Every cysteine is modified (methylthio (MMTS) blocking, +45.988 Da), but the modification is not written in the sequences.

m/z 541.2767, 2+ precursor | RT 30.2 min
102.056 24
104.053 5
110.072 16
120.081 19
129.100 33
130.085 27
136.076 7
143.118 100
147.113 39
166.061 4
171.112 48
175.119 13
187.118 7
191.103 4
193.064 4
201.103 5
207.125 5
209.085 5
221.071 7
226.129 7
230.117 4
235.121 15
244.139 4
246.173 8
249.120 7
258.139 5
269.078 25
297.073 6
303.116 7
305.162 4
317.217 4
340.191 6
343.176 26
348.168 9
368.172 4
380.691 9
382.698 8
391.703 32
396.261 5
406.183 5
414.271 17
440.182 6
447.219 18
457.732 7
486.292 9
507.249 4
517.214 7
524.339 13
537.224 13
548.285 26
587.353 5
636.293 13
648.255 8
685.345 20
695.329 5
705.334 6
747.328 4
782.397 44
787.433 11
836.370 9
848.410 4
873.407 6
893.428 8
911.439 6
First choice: GIEPHGNMVK 99%
Theoretical neutral mass: 1080.5386 Da; Precursor error: +0.2 ppm; Explained intensity: 60%; Precursor neutral mass: 1080.539 Da; Order not fixed by the main ion series: G1-I2, G6-N7
Fragment annotation: 147.113 [y1] | 548.285 [y5] | 685.345 [y6] | 343.176 [y6^2] | 782.397 [y7] | 391.703 [y7^2] | 911.439 [y8] | 171.112 [b2] | 705.334 [b7] | 836.370 [b8] | 130.085 [y1-17] | 893.428 [y8-18] | 447.219 [y8-18^2] | 143.118 [a2] | 207.125 [int(PH-28)] | 235.121 [int(PH)] | 406.183 [int(PHGN)] | 537.224 [int(PHGNM)] | 636.293 [int(PHGNMV)] | 102.056 [immonium E] | 104.053 [immonium M] | 110.072 [immonium H]

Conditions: The sample was obtained from Gallus gallus. Recorded for this sample: strain: specific-pathogen-free White Leghorn; material: spleen; time: 4 days post-infection. The sample was digested using trypsin. The mass spectrometer was Q Exactive.